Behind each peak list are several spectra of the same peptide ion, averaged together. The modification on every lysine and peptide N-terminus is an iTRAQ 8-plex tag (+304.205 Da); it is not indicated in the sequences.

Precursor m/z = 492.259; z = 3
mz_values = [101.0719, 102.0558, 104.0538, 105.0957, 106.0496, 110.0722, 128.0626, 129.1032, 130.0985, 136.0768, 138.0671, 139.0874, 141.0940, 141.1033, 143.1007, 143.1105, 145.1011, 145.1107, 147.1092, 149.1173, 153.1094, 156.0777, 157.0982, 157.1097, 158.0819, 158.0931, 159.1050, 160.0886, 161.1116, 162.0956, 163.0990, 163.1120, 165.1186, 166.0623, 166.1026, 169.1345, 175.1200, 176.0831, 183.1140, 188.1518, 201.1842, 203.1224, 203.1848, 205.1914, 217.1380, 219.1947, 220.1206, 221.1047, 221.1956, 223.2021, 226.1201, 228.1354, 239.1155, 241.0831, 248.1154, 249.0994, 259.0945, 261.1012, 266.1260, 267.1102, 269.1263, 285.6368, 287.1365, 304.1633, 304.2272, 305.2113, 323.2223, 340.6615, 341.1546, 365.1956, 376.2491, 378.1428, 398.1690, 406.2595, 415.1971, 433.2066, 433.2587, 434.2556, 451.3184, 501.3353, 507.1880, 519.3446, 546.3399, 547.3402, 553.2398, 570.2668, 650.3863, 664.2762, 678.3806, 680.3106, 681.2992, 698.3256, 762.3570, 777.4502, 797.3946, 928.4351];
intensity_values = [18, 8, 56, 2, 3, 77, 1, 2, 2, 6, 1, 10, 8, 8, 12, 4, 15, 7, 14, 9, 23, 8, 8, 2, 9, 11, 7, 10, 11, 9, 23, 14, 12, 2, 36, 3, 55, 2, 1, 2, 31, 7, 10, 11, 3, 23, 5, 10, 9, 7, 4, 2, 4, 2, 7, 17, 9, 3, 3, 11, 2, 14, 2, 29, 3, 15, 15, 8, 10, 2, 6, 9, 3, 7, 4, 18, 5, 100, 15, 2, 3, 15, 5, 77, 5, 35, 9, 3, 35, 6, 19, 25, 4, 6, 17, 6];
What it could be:
#1 ELMVQHEER: very strong, 99%
PTMs: only the fixed ones; Elemental formula: C55[13C]7H103N18[15N]O20S; Matched intensity: 60%; Backbone bonds with an ion: 8 of 8; Residues whose order the peaks leave open: none
Annotated peaks: Imm-Q (101.0719) | Imm-E (102.0558) | Imm-M (104.0538) | Imm-H (110.0722) | y1-H2O (157.1097) | y1-NH3 (158.0931) | y1 (175.1200) | internal VQ (228.1354) | internal HE-CO (239.1155) | internal EE-H2O (241.0831) | internal HE-H2O (249.0994) | internal EE (259.0945) | internal QH (266.1260) | internal HE (267.1102) | y4++ (285.6368) | y2-NH3 (287.1365) | y2 (304.1633) | intact tag (305.2113) | y5-H2O++ (340.6615) | y5-NH3++ (341.1546) | internal VQH (365.1956) | a1 (406.2595) | y3-H2O (415.1971) | y3 (433.2066) | b1 (434.2556) | a2 (519.3446) | b2 (547.3402) | y4-NH3 (553.2398) | y4 (570.2668) | a3 (650.3863) | b3 (678.3806) | y5-H2O (680.3106) | y5-NH3 (681.2992) | y5 (698.3256) | b4 (777.4502) | y6 (797.3946) | y7 (928.4351)

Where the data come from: This sample is of Escherichia coli origin. Acquired with HCD fragmentation.